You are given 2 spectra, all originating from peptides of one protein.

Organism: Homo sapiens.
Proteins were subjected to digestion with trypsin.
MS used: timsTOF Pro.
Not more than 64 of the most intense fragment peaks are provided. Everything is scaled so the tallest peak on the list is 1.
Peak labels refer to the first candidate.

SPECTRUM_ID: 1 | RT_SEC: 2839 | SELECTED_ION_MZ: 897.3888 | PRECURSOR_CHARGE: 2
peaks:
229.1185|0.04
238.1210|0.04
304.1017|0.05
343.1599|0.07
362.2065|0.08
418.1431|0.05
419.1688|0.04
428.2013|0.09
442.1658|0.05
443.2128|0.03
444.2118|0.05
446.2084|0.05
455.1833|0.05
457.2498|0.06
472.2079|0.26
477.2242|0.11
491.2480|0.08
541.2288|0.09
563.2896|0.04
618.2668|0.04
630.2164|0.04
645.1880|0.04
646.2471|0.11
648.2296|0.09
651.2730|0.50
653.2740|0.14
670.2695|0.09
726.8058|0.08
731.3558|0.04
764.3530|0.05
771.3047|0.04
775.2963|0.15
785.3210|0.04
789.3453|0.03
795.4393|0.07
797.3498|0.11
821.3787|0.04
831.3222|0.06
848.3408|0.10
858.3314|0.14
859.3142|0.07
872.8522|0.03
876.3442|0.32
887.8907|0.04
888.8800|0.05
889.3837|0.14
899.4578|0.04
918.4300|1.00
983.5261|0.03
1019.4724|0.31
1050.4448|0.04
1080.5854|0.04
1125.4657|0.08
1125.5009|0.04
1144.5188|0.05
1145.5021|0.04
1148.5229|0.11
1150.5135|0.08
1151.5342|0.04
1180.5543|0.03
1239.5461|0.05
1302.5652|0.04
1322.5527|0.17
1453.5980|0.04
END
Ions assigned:
y4+: 477.2242
y5+ +C(+71.04): 651.2730
y6+ +I: 764.3530
y7+ +G: 821.3787
y8+ +P: 918.4300
y9+ +T: 1019.4724
y10+ +E: 1148.5229
y11+ +C(+71.04): 1322.5527
b2+ +DI: 229.1185
b3+ +N: 343.1599
b4+ +E: 472.2079
b5+ +C(+71.04): 646.2471
b6+ +E: 775.2963
b7+ +T: 876.3442
y11-NH3++: 653.2740
b4-NH3+: 455.1833
b7-H2O+: 858.3314
b7-NH3+: 859.3142
b10-H2O+: 1125.5009
a4+: 444.2118
a7+: 848.3408
precursor-NH3++: 888.8800
internal NEC(+71.04): 418.1431
Ranked matches:
1) DINEC(+71.04)ETPGIC(+71.04)MNGR - confident

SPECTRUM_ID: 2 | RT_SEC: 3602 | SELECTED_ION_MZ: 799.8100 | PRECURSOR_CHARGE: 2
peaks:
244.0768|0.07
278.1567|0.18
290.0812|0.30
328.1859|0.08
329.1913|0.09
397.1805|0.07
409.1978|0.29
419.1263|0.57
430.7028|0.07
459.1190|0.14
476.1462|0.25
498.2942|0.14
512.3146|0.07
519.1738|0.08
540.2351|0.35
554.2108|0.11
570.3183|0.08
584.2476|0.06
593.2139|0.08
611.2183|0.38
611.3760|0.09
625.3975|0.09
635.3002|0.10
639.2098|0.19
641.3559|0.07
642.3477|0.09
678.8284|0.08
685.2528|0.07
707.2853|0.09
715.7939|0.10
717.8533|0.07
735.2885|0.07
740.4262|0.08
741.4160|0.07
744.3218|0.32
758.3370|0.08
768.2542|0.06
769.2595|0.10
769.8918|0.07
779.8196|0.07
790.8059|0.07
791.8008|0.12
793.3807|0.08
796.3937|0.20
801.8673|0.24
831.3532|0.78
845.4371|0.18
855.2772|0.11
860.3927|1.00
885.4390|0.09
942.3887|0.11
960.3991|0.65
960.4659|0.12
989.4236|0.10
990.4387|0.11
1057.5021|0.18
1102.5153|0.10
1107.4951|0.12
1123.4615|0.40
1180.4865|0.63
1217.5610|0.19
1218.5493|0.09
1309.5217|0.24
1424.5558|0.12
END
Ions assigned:
y2+ +MK: 278.1567
y3+ +M: 409.1978
y4+ +M: 540.2351
y6+ +GF: 744.3218
y7+ +S: 831.3532
y8+ +E: 960.3991
y9+ +Y: 1123.4615
y10+ +G: 1180.4865
y11+ +E: 1309.5217
y12+ +D: 1424.5558
b2+ +C(+71.04)D: 290.0812
b3+ +E: 419.1263
b4+ +G: 476.1462
b5+ +Y: 639.2098
b6+ +E: 768.2542
b7+ +S: 855.2772
y8-H2O+: 942.3887
a5+: 611.2183
precursor-H2O++: 790.8059
Ranked matches:
1) C(+71.04)DEGYESGFMMMK - confident

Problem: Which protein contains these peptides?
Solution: Fibrillin-1 (FBN1, P35555).